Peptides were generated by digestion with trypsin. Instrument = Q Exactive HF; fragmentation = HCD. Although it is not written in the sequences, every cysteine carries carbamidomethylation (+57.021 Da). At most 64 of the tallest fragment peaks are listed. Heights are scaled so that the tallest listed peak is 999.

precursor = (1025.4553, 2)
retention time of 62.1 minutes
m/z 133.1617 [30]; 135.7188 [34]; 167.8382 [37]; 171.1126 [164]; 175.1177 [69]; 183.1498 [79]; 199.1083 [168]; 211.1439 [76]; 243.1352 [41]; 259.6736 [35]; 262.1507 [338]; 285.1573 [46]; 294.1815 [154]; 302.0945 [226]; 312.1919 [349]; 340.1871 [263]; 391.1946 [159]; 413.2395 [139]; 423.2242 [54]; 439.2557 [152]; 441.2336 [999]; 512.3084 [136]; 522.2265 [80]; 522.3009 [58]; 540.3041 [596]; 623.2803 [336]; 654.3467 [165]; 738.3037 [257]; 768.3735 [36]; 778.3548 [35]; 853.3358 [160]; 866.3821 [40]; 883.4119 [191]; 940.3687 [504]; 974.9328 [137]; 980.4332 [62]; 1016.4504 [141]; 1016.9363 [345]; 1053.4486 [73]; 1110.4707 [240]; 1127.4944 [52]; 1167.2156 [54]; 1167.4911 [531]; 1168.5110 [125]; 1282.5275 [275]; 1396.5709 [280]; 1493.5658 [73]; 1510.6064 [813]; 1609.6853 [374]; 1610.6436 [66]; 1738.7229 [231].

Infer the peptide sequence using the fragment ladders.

The precursor at m/z 1025.4553, charge 2+, has a neutral mass of 2048.896 Da.

y series from the C-terminal end, starting value H2O + H+ (19.018):
y1 175.1177: +156.0999 = R
y2 262.1507: +87.0330 = S
y3 391.1946: +129.0439 = E
y4 522.2265: +131.0319 = M
y5 623.2803: +101.0538 = T
y6 738.3037: +115.0234 = D
y7 853.3358: +115.0321 = D
y8 940.3687: +87.0329 = S
y9 1053.4486: +113.0799 = L/I
y10 1110.4707: +57.0221 = G
y11 1167.4911: +57.0204 = G
y12 1282.5275: +115.0364 = D
y13 1396.5709: +114.0434 = N
y14 1510.6064: +114.0355 = N
y15 1609.6853: +99.0789 = V
y16 1738.7229: +129.0376 = E
Remainder from the last y ion to MH+: 311.18 = a gap that this step does not resolve

b ladder (N-terminus first), start = proton (1.007):
b2 199.1083: +198.1010 = a gap that fits P + T (order open)
b3 312.1919: +113.0836 = L/I
b4 441.2336: +129.0417 = E
b5 540.3041: +99.0705 = V
b6 654.3467: +114.0426 = N
b8 883.4119: +229.0652 = a gap that fits D + N (order open)

Together the steps give (198.1010 Da)LEVNNDGGLSDDTMESR, with each open stretch written as its mass. I and L are not distinguished.

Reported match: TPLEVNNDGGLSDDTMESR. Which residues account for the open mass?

TP weighs 198.100, for the gap of 198.1010.
The peptide's calculated mass is 2048.896 Da.

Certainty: almost certain, 99%
Peak labels:
a2: 171.1126
y1: 175.1177
internal PL-CO: 183.1498
b2: 199.1083
internal PL: 211.1439
internal LE: 243.1352
y2: 262.1507
b3-H2O: 294.1815
b3: 312.1919
internal PLE: 340.1871
y3: 391.1946
a4: 413.2395
b4-H2O: 423.2242
internal PLEV: 439.2557
b4: 441.2336
a5: 512.3084
y4: 522.2265
b5-H2O: 522.3009
b5: 540.3041
y5: 623.2803
b6: 654.3467
y6: 738.3037
y7: 853.3358
b8-NH3: 866.3821
b8: 883.4119
y8: 940.3687
y18++: 974.9328
b10-NH3: 980.4332
precursor-H2O++: 1016.4504
precursor-NH3++: 1016.9363
y9: 1053.4486
y10: 1110.4707
y11: 1167.4911
y12: 1282.5275
y13: 1396.5709
y14-NH3: 1493.5658
y14: 1510.6064
y15: 1609.6853
y16: 1738.7229